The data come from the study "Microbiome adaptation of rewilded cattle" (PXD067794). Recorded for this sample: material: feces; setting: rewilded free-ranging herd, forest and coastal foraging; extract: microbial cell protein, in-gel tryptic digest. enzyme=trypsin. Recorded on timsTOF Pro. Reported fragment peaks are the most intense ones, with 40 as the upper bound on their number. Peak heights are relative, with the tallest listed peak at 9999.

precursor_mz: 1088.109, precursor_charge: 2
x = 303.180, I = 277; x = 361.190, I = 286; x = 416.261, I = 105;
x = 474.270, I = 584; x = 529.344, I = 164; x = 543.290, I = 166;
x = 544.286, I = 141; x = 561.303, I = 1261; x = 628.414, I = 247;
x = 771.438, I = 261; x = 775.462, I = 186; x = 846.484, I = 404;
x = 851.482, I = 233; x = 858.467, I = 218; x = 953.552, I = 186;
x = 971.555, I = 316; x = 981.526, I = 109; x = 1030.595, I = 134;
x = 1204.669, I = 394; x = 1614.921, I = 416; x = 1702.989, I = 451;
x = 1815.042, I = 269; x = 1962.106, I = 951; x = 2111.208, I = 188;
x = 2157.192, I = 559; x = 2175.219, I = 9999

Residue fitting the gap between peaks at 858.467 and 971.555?
Delta = 113.088; match: leucine or isoleucine (L/I) (residue mass 113.084).

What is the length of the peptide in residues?
The peptide has 21 residues.

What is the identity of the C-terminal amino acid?
Arginine, R.

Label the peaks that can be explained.
303.18 y3, 416.26 y4, 529.34 y5, 628.41 y6, 846.48 y8, 1204.67 y12, 1614.92 y16, 851.48 y17++, 1815.04 y18, 1962.11 y19, 361.19 b3, 474.27 b4, 561.30 b5, 771.44 b7, 858.47 b8, 971.56 b9, 543.29 b5-H2O, 953.55 b9-H2O, 2175.22 precursor

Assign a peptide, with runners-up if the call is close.
1. NVFISPLSISSALAM(+15.99)VLLGAR, 99%